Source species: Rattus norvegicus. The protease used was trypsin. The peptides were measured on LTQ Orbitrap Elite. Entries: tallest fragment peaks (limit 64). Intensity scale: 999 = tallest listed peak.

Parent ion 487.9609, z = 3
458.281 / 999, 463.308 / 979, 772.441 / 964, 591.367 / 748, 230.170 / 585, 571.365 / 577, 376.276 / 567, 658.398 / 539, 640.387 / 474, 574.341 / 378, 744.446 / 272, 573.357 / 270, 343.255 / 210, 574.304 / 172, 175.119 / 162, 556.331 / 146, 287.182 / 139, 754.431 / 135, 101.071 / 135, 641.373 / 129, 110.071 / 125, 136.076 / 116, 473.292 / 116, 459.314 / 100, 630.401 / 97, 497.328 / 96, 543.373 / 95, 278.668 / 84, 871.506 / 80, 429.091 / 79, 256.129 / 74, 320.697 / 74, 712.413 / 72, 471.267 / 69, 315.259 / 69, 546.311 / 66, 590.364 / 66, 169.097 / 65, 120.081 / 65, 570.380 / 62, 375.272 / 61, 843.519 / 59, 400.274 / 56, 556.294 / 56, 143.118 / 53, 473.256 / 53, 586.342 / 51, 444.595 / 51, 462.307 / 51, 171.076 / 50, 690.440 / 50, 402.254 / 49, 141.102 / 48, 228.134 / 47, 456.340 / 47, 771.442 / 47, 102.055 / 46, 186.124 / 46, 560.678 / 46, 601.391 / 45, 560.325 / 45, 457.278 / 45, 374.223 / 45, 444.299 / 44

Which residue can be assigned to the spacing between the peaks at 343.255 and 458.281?
The gap amounts to 115.026; the matching residue is aspartate (D) at residue mass 115.027.

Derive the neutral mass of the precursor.
Evaluating 3 × (m/z − 1.00728) gives 1460.861 Da.

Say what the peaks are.
376.276 → y1
463.308 → y2
591.367 → y3
690.440 → y4
343.255 → b1
458.281 → b2
571.365 → b3
658.398 → b4
772.441 → b5
871.506 → b6
573.357 → y3-H2O
574.341 → y3-NH3
287.182 → y3-H2O^2
640.387 → b4-H2O
754.431 → b5-H2O
315.259 → a1
543.373 → a3
630.401 → a4
744.446 → a5
843.519 → a6
228.134 → int VQ
101.071 → immonium Q
230.170 → tag ion

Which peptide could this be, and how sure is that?
[+229.1629]-LDLSNVQSK[+229.1629]
Probability correct: 0.99
Other candidates: none found

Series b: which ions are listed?
b1, b2, b3, b4, b5 and b6.

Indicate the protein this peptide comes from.
Microtubule-associated protein tau (Mapt, P19332), residues 593 to 601.